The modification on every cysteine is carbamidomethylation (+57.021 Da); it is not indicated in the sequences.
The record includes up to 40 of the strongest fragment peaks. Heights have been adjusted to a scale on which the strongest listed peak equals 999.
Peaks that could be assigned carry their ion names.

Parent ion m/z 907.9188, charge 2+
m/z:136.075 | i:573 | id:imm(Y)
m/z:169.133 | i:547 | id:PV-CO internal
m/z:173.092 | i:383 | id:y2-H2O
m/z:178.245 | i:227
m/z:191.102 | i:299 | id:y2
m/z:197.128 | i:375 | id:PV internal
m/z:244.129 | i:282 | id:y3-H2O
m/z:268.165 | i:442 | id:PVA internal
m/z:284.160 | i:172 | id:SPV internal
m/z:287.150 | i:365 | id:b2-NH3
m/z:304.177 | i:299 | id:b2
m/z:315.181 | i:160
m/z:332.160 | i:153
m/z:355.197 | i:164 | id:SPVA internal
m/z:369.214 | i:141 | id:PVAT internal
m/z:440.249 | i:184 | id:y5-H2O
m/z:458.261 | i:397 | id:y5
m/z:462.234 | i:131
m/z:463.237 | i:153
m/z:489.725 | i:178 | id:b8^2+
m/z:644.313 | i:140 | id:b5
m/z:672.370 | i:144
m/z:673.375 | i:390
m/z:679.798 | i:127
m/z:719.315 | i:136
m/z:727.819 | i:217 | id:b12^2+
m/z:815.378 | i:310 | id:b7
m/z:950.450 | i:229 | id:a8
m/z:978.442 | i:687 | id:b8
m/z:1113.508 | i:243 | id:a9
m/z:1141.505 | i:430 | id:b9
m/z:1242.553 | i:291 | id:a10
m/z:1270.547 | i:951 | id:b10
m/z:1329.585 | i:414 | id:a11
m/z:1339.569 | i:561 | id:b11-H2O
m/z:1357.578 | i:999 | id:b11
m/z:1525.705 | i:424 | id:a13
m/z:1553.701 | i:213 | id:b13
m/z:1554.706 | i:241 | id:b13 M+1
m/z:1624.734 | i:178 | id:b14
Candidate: FRPNEGNYYESPVATA
Estimated probability: 0.99
Modifications: none | Molecular formula: C81H115N21O27 | Calculated mass: 1813.8271 Da | Explained intensity: 87% | Cleavages seen: 10 of 15 | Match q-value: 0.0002 | Organism: Prevotella intermedia | Measured neutral mass: 1813.823 Da | Termini: one end was not made by the enzyme

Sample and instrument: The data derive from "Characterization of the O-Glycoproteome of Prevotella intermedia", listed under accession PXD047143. Sample source (organism): Prevotella intermedia ATCC 25611 = DSM 20706. Sample details: strain: ATCC 25611. Proteins were digested with trypsin. MS/MS acquired on Orbitrap Fusion Lumos.